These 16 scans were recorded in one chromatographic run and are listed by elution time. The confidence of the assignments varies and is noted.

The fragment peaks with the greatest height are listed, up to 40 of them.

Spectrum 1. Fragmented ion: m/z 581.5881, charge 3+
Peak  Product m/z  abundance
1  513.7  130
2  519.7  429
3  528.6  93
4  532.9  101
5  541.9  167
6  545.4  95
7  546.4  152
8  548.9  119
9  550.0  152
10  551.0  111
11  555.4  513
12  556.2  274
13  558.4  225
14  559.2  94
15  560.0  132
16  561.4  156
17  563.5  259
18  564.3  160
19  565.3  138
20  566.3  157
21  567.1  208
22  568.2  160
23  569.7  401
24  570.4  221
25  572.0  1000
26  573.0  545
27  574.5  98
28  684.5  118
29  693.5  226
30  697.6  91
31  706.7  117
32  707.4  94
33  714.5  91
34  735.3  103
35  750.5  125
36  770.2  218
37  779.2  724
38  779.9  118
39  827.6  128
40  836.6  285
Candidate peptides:
- ADGNSVTQGVDTTQPSK + a calcium ion in place of two protons (+37.947 Da) (site open), 30%
- something unlisted, 70%
Labelled peaks:
  541.9 b(11)^2+
  550.0 y(10)^2+
  693.5 y(13)^2+
  750.5 y(14)^2+
  779.2 y(15)^2+
  836.6 y(16)^2+

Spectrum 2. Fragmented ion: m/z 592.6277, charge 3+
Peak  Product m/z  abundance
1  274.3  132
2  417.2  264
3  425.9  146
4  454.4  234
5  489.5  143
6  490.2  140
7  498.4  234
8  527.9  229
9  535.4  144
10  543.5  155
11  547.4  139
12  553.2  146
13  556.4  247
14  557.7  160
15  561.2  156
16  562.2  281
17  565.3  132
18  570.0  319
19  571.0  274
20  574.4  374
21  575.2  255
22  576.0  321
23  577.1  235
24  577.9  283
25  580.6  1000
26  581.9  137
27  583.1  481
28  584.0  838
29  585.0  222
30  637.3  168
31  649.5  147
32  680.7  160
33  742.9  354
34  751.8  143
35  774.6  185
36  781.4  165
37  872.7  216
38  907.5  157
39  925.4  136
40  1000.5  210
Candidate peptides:
- [Carbamidomethyl]-HVLQSASAGSGSFTDVR, 45%
- H[Carbamidomethyl]VLQSASAGSGSFTDVR, 10%
- something unlisted, 45%
Too few site-determining ions to place the modification firmly.
Labelled peaks, taking the likeliest candidate:
  274.3 y(2)
  417.2 b(8)-H2O^2+
  490.2 y(4)
  498.4 b(10)^2+
  535.4 b(4)
  577.9 y(12)^2+
  637.3 y(5)
  742.9 b(15)-H2O^2+
  751.8 b(15)^2+
  781.4 y(7)
  925.4 y(9)

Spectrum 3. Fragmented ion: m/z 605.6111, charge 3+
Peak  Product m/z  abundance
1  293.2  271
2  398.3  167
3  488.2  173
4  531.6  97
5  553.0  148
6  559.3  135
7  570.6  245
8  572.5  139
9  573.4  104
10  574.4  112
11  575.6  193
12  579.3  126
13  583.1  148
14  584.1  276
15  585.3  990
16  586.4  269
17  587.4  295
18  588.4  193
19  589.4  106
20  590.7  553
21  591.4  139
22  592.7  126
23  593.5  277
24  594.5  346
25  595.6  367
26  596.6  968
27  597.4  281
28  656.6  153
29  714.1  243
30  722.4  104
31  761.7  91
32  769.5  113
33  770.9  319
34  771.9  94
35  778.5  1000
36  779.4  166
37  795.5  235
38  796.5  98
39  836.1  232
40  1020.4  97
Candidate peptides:
- [Carbamidomethyl]-SDEDDWSKPLPPSER, 40%
- SD[Carbamidomethyl]EDDWSKPLPPSER, 30%
- something unlisted, 30%
Too few site-determining ions to place the modification firmly.
Labelled peaks, taking the likeliest candidate:
  293.2 y(5)^2+
  398.3 y(7)^2+
  488.2 y(4)
  559.3 b(9)^2+
  585.3 y(5)
  586.4 y(5) 13C
  656.6 y(11)^2+
  714.1 y(12)^2+
  778.5 y(13)^2+
  795.5 y(7)
  796.5 y(7) 13C
  836.1 y(14)^2+
  1020.4 b(8)

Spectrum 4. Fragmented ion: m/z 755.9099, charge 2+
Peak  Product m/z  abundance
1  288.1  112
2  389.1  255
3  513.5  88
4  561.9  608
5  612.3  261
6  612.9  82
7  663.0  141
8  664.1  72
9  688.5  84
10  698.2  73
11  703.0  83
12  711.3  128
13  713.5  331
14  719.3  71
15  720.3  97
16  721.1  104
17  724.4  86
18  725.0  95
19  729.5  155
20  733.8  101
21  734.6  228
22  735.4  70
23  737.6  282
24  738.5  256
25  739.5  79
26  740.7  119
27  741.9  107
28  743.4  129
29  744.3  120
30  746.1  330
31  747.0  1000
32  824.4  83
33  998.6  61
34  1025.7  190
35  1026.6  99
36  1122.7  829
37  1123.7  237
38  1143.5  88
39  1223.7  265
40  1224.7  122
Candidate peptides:
- [Carbamidomethyl]-TETPPPLASLNVSK, 25%
- TE[Carbamidomethyl]TPPPLASLNVSK, 10%
- something unlisted, 65%
Too few site-determining ions to place the modification firmly.
Labelled peaks, taking the likeliest candidate:
  288.1 b(2)
  389.1 b(3)
  513.5 y(10)^2+
  561.9 y(11)^2+
  612.3 y(12)^2+
  747.0 precursor-H2O^2+
  1025.7 y(10)
  1026.6 y(10) 13C
  1122.7 y(11)
  1123.7 y(11) 13C
  1223.7 y(12)
  1224.7 y(12) 13C

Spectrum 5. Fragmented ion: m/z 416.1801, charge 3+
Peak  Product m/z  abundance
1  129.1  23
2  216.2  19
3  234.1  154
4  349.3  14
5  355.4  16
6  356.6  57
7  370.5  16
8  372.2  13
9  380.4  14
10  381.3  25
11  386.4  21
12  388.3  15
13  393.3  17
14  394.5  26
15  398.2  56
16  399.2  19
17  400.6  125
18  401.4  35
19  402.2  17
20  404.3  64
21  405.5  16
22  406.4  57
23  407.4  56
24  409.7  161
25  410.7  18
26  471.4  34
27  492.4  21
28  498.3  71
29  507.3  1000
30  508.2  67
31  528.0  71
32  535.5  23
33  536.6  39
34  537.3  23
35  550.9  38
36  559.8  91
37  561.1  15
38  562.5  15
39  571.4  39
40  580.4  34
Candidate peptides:
- SSSGLLEWDSK with a calcium ion in place of two protons (+37.947 Da); the site is not settled, 90%
Labelled peaks:
  129.1 y(1)-H2O
  234.1 y(2)
  356.6 b(7)^2+
  507.3 b(9)^2+
  535.5 y(4)
  550.9 b(10)^2+
  580.4 y(10)^2+

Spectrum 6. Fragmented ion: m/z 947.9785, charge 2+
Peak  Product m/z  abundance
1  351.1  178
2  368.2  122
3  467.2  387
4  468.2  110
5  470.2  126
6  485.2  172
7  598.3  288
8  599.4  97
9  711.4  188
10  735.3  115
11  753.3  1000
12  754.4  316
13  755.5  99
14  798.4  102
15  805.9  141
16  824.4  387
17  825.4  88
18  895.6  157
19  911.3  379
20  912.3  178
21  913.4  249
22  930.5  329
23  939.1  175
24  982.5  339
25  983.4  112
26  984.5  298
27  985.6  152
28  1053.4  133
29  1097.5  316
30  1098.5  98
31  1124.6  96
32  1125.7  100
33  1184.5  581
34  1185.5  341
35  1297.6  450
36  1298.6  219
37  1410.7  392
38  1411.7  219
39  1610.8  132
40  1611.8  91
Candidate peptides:
- [Carbamidomethyl]-NLTVILSDASAPGEGEHK, 75%
- something unlisted, 25%
Labelled peaks:
  368.2 b(3)-H2O
  467.2 b(4)-H2O
  470.2 y(4)
  485.2 b(4)
  598.3 b(5)
  711.4 b(6)
  735.3 y(7)-H2O
  753.3 y(7)
  754.4 y(7) 13C
  798.4 b(7)
  805.9 y(16)^2+
  824.4 y(8)
  825.4 y(8) 13C
  911.3 y(9)
  912.3 y(9) 13C
  913.4 b(8)
  939.1 precursor-H2O^2+
  982.5 y(10)
  983.4 y(10) 13C
  984.5 b(9)
  985.6 b(9) 13C
  1097.5 y(11)
  1098.5 y(11) 13C
  1124.6 b(11)-H2O
  1184.5 y(12)
  1185.5 y(12) 13C
  1297.6 y(13)
  1298.6 y(13) 13C
  1410.7 y(14)
  1411.7 y(14) 13C
  1610.8 y(16)
  1611.8 b(16)

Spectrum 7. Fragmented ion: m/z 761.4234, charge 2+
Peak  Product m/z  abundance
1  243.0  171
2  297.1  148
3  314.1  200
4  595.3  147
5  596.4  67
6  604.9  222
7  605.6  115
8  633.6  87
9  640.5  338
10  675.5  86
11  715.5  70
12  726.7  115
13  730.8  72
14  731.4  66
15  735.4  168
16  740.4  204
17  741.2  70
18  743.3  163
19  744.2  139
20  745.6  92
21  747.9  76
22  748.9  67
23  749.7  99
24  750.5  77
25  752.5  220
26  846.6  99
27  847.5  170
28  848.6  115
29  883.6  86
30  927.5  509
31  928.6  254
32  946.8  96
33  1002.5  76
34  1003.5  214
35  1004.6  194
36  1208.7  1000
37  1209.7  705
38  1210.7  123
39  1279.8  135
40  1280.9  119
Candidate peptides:
- [Carbamidomethyl]-NAAPALPATLGALER, 35%
- something unlisted, 65%
Labelled peaks:
  243.0 b(2)
  297.1 b(3)-NH3
  314.1 b(3)
  595.3 b(6)
  596.4 b(6) 13C
  604.9 y(12)^2+
  640.5 y(13)^2+
  752.5 precursor-H2O^2+
  847.5 b(9)-NH3
  848.6 b(9)-NH3 13C
  927.5 y(9)
  928.6 y(9) 13C
  1208.7 y(12)
  1209.7 y(12) 13C
  1279.8 y(13)
  1280.9 y(13) 13C

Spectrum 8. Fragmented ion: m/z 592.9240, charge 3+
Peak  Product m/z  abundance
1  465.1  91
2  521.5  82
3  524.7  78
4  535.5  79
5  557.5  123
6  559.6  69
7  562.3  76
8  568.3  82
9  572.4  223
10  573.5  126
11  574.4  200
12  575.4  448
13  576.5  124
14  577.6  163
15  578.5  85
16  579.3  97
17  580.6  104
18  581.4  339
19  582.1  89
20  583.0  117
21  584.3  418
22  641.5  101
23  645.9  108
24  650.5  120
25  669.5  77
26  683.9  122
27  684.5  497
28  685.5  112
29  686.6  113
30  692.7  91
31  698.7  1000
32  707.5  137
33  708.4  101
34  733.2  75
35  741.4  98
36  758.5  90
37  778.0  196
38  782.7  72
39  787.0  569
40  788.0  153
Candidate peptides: no confident match

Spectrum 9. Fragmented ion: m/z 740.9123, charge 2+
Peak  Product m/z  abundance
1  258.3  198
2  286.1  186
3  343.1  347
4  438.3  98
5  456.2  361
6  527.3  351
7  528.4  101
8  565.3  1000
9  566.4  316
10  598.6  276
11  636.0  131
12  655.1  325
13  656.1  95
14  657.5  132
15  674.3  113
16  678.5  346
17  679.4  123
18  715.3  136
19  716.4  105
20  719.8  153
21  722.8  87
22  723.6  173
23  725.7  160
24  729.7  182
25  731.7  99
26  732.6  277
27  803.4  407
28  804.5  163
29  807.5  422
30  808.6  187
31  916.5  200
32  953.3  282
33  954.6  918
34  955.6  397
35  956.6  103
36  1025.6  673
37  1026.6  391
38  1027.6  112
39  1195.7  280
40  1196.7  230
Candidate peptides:
- [Carbamidomethyl]-DLGLAFEIPAHIK, 80%
- D[Carbamidomethyl]LGLAFEIPAHIK, 10%
Too few site-determining ions to place the modification firmly.
Protein match: ATP-dependent RNA helicase DDX1 (Ddx1, Q641Y8); Protein's organism: Rattus norvegicus
Labelled peaks, taking the likeliest candidate:
  258.3 a(2)
  286.1 b(2)
  343.1 b(3)
  438.3 b(4)-H2O
  456.2 b(4)
  527.3 b(5)
  528.4 b(5) 13C
  565.3 y(5)
  566.4 y(5) 13C
  598.6 y(11)^2+
  655.1 y(12)^2+
  674.3 b(6)
  678.5 y(6)
  679.4 y(6) 13C
  803.4 b(7)
  804.5 b(7) 13C
  807.5 y(7)
  808.6 y(7) 13C
  916.5 b(8)
  954.6 y(8)
  955.6 y(8) 13C
  1025.6 y(9)
  1026.6 y(9) 13C
  1195.7 y(11)
  1196.7 y(11) 13C

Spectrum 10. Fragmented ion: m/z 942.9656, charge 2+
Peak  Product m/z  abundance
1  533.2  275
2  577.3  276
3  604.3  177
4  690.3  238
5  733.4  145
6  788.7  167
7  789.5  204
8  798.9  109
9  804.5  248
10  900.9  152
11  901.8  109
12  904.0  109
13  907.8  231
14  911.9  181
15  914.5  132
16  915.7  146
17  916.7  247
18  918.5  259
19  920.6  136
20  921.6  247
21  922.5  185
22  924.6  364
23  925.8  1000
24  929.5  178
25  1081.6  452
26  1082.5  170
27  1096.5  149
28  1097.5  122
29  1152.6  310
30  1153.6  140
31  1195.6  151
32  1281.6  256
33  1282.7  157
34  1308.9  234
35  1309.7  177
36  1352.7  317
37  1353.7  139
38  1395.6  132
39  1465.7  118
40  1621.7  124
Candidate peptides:
- [Carbamidomethyl]-FSQLAEAYEVLSDEVK, 75%
- something unlisted, 25%
Labelled peaks:
  533.2 b(4)
  577.3 y(5)
  604.3 b(5)
  690.3 y(6)
  733.4 b(6)
  789.5 y(7)
  804.5 b(7)
  918.5 y(8)
  1081.6 y(9)
  1082.5 y(9) 13C
  1096.5 b(9)
  1097.5 b(9) 13C
  1152.6 y(10)
  1153.6 y(10) 13C
  1195.6 b(10)
  1281.6 y(11)
  1282.7 y(11) 13C
  1352.7 y(12)
  1353.7 y(12) 13C
  1395.6 b(12)
  1465.7 y(13)
  1621.7 b(14)-H2O

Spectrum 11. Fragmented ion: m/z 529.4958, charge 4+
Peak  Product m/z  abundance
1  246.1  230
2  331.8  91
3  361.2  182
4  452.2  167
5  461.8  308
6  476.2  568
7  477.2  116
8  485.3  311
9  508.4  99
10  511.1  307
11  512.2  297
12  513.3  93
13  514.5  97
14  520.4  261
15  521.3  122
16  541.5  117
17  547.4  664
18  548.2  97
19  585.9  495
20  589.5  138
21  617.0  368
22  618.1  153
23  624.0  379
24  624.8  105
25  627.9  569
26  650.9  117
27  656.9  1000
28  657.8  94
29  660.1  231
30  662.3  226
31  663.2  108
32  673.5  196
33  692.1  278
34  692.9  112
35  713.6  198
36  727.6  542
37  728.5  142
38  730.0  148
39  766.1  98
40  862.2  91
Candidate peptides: unknown

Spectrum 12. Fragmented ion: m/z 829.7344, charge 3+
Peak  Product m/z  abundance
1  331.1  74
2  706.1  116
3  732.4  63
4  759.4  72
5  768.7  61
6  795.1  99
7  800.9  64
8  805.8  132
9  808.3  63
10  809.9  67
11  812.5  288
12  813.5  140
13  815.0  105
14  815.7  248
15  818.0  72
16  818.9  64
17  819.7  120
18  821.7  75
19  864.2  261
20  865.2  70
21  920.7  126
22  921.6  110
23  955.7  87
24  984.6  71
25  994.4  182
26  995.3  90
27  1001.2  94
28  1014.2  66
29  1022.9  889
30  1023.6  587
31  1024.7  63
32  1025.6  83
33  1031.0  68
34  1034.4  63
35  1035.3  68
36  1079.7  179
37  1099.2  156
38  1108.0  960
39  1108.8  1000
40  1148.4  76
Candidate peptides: none found

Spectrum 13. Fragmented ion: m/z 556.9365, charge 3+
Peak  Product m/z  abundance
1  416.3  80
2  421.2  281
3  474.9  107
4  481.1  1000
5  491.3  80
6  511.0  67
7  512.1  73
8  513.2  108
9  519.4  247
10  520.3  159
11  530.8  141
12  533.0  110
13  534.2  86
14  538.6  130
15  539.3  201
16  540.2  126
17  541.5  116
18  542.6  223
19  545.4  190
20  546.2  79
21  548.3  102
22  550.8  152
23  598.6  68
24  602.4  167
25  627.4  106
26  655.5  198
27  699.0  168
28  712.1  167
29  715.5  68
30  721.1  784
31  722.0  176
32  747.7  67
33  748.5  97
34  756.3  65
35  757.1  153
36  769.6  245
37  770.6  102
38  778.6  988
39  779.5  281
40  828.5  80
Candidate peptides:
- IDMNLTDLLGELQR with a calcium ion in place of two protons (+37.947 Da) (unlocalised), 90%
Labelled peaks:
  416.3 y(3)
  421.2 b(7)^2+
  491.3 y(8)^2+
  545.4 y(4)
  546.2 y(4) 13C
  598.6 y(10)^2+
  602.4 y(5)
  627.4 b(11)^2+
  655.5 y(11)^2+
  715.5 y(6)
  721.1 y(12)^2+
  747.7 b(13)^2+
  778.6 y(13)^2+
  828.5 y(7)

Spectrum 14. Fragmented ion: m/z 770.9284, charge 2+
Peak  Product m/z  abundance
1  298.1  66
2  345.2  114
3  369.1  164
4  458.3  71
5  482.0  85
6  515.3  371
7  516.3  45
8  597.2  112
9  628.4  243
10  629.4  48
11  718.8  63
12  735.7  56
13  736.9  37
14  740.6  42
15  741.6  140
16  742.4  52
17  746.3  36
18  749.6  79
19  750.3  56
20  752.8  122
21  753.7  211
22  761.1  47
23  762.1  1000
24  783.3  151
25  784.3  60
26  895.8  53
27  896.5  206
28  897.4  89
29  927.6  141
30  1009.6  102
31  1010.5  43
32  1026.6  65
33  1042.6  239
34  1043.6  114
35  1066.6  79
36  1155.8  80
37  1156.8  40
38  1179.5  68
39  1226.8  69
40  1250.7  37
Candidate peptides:
- QE[Carbamidomethyl]AIDWLLGLAVR, 55%
- [Carbamidomethyl]-QEAIDWLLGLAVR, 5%
- something unlisted, 40%
Too few site-determining ions to place the modification firmly.
Labelled peaks, taking the likeliest candidate:
  298.1 b(2)-NH3
  345.2 y(3)
  369.1 b(3)-NH3
  458.3 y(4)
  482.0 b(4)-NH3
  515.3 y(5)
  516.3 y(5) 13C
  597.2 b(5)-NH3
  628.4 y(6)
  629.4 y(6) 13C
  741.6 y(7)
  742.4 y(7) 13C
  762.1 precursor-H2O^2+
  783.3 b(6)-NH3
  784.3 b(6)-NH3 13C
  896.5 b(7)-NH3
  897.4 b(7)-NH3 13C
  927.6 y(8)
  1009.6 b(8)-NH3
  1010.5 b(8)-NH3 13C
  1026.6 b(8)
  1042.6 y(9)
  1043.6 y(9) 13C
  1066.6 b(9)-NH3
  1155.8 y(10)
  1156.8 y(10) 13C
  1179.5 b(10)-NH3
  1226.8 y(11)
  1250.7 b(11)-NH3

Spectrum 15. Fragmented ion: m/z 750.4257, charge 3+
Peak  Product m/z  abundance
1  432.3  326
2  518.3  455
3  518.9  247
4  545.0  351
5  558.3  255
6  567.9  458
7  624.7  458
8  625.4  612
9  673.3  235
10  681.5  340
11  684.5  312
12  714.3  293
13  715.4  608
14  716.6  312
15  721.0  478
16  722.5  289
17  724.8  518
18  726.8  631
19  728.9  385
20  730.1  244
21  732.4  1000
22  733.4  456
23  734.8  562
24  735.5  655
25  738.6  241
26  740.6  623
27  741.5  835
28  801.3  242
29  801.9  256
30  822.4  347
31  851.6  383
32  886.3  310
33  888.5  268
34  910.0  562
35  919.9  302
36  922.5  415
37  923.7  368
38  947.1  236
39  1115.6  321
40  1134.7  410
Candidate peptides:
- [Carbamidomethyl]-LPQLSAAIALVGGISQQLQER, 30%
- something unlisted, 70%
Labelled peaks:
  432.3 y(3)
  518.3 b(10)^2+
  558.3 y(10)^2+
  567.9 b(11)^2+
  673.3 y(5)
  681.5 b(14)^2+
  738.6 b(7)
  801.3 y(6)
  851.6 b(8)
  888.5 y(7)
  910.0 b(18)^2+
  922.5 b(9)
  1115.6 y(10)
  1134.7 b(11)

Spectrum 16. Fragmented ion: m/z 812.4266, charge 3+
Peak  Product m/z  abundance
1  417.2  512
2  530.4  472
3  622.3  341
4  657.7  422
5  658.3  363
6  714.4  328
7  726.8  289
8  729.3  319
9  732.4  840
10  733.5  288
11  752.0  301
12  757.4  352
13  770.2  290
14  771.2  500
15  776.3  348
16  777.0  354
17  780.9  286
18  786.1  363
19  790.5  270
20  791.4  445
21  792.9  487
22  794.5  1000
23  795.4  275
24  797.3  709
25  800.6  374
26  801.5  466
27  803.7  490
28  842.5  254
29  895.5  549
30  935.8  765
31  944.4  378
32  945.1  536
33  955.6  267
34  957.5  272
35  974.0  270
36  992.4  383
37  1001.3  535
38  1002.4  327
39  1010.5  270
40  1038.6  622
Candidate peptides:
- [Carbamidomethyl]-LSEDVGALIQC[Carbamidomethyl]ALLYTTIGGQR, 35%
- something unlisted, 65%
Labelled peaks:
  417.2 y(4)
  530.4 y(5)
  622.3 b(11)^2+
  658.3 b(6)
  714.4 b(13)^2+
  729.3 b(7)
  732.4 y(7)
  733.5 y(7) 13C
  771.2 b(14)^2+
  842.5 b(8)
  895.5 y(8)
  955.6 b(9)
  1010.5 b(18)^2+
  1038.6 b(19)^2+

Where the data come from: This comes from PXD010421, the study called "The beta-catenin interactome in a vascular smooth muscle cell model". The biological material was derived from Rattus norvegicus. Experimental condition: strain: A10 (ATCC CRL-1476); material: aortic vascular smooth muscle cells; medium: high glucose DMEM with 10% fetal bovine serum; treatment: rabbit serum control pull-down; extract: immunoprecipitate eluate. The digest was prepared with trypsin. Acquisition details: instrument LTQ Orbitrap Elite, fragmentation CID. MS2 resolution: low (0.5 m/z tolerance).